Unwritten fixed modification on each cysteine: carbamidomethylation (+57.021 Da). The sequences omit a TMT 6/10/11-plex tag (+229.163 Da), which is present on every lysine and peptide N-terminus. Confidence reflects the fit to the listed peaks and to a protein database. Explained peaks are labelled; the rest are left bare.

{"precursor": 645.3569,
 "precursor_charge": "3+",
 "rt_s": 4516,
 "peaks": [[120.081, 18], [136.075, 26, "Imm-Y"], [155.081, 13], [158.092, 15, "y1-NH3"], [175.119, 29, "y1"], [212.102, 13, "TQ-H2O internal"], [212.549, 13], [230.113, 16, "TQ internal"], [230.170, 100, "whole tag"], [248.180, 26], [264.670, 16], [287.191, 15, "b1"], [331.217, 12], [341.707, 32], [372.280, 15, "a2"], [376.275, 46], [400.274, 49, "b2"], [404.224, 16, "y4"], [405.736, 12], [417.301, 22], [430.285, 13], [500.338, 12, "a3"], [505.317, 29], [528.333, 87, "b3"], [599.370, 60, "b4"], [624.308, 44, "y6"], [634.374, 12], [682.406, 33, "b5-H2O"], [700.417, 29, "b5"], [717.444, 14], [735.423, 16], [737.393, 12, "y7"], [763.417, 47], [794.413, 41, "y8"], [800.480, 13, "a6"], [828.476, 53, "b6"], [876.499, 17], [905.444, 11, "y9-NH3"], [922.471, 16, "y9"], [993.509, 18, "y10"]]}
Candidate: GLQATQLAQGLGYTGAR (90%)
PTMs: only the fixed ones | Formula: C81[13C]4H141N24[15N]O26 | Monoisotopic mass: 1933.0584 Da | Precursor mass error: -4.9 ppm | Backbone bonds with an ion: 13 of 16 | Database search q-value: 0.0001 | Taxon: Mus musculus | Precursor neutral mass: 1933.049 Da

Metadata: The sample was obtained from Mus musculus. The sample: material: liver. Digestion enzyme: trypsin. What were the spectra measured on? Q Exactive HF.